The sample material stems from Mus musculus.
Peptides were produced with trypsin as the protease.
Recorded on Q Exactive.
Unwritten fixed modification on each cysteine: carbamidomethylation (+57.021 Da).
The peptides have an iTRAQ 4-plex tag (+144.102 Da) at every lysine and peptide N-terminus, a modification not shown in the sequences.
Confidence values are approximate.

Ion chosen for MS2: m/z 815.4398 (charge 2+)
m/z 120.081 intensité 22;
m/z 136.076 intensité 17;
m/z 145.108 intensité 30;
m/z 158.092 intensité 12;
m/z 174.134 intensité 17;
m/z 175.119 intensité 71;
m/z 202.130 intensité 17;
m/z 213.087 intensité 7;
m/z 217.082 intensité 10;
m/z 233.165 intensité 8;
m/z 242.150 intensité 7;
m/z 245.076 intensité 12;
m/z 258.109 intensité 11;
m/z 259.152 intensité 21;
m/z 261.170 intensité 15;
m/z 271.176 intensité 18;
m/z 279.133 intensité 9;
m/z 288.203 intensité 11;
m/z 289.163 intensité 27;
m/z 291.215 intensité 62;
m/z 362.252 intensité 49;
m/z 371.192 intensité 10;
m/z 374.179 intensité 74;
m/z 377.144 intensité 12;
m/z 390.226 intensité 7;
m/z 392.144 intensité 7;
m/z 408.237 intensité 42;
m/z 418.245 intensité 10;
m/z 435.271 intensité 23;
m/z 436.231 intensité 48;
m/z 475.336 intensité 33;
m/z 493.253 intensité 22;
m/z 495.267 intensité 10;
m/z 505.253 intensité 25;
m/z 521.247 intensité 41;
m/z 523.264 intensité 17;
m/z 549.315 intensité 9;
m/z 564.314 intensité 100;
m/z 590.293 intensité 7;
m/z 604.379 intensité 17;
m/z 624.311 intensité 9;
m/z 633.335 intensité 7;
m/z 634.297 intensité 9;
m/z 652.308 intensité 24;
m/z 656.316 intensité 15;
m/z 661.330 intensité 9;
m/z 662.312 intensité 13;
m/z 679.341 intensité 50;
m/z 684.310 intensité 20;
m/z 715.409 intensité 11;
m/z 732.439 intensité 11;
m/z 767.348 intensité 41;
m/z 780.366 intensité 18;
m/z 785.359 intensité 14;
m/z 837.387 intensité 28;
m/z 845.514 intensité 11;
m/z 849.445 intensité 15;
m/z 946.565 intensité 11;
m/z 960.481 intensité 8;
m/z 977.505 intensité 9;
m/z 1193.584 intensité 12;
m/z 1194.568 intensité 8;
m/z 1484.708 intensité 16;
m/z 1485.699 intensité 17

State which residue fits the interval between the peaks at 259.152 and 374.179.
The gap comes to 115.027. The residue that fits is aspartate (D), residue mass 115.027.

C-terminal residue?
Lysine (K)

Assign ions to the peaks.
120.081 immonium F; 136.076 immonium Y; 145.108 cleaved tag; 259.152 b1; 291.215 y1; 362.252 y2; 371.192 int(IQE); 374.179 b2; 475.336 y3; 493.253 a3; 521.247 b3; 604.379 y4; 656.316 a4; 684.310 b4; 715.409 y5-17; 732.439 y5; 767.348 b5-18; 785.359 b5; 845.514 y6; 946.565 y7

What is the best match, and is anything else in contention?
#1 NDFYTIQELAK [0.99]

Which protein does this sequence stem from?
RIKEN cDNA 4930544G11 gene (4930544G11Rik, Q9CR99), residues 123 to 133.

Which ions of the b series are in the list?
b1, b2, b3, b4 and b5.

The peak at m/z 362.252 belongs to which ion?
That's y2 at m/z 362.252, in other words the last 2 residues (AK), charge 1+.